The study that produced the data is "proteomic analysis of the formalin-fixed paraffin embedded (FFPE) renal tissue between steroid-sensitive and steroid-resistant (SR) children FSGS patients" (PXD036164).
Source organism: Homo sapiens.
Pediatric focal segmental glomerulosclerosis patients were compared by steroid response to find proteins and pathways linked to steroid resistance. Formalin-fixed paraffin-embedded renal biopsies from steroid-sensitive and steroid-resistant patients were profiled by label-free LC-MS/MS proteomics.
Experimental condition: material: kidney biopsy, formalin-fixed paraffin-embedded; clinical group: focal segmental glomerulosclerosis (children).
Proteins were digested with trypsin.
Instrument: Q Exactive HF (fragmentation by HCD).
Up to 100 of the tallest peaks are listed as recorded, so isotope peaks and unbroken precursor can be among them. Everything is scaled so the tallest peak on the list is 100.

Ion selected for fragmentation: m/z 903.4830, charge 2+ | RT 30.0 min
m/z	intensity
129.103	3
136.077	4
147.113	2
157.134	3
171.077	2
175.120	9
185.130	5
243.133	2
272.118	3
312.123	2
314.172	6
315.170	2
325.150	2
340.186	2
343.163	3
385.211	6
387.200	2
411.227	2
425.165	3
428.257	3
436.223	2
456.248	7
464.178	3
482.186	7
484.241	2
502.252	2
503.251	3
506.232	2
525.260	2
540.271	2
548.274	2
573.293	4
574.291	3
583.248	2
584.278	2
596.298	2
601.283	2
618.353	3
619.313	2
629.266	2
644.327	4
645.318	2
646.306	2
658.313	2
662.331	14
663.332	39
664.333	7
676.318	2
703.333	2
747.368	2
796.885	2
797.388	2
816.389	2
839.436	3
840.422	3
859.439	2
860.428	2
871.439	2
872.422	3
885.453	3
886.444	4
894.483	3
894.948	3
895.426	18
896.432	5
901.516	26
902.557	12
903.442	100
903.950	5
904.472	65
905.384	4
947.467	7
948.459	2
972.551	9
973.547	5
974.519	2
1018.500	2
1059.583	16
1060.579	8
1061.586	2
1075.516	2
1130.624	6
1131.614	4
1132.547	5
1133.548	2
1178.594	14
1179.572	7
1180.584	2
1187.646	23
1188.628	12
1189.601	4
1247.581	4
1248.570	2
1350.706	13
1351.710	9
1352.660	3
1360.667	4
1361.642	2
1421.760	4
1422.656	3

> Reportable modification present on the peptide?
Yes. On the peptide: deamidation on Q3.

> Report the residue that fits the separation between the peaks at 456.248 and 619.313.
The residue mass of tyrosine (Y) is 163.063, which matches the gap of 163.065.

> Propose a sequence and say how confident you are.
#1 ALQ(deam)AAYGASAPSVTSAALR | confident

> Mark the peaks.
mz,ion
136.077,imm(Y)
157.134,a2
175.120,y1
185.130,b2
314.172,b3
343.163,internal-SAPS
385.211,b4
456.248,b5
618.353,y6
619.313,b6
747.368,b8
816.389,b9-H2O
859.439,y18-NH3²⁺
894.483,precursor-H2O²⁺
901.516,y9
972.551,y10
973.547,y10+i
1059.583,y11
1060.579,y11+i
1061.586,y11+2i
1130.624,y12
1187.646,y13
1350.706,y14
1351.710,y14+i
1421.760,y15

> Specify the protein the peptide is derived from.
Aflatoxin B1 aldehyde reductase member 2 (AKR7A2, O43488), residues 279 to 297.

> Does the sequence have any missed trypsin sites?
No.

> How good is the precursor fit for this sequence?
The error is +10.8 ppm, given a calculated m/z of 903.4732.

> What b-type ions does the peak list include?
b2, b3, b4, b5, b6 and b8.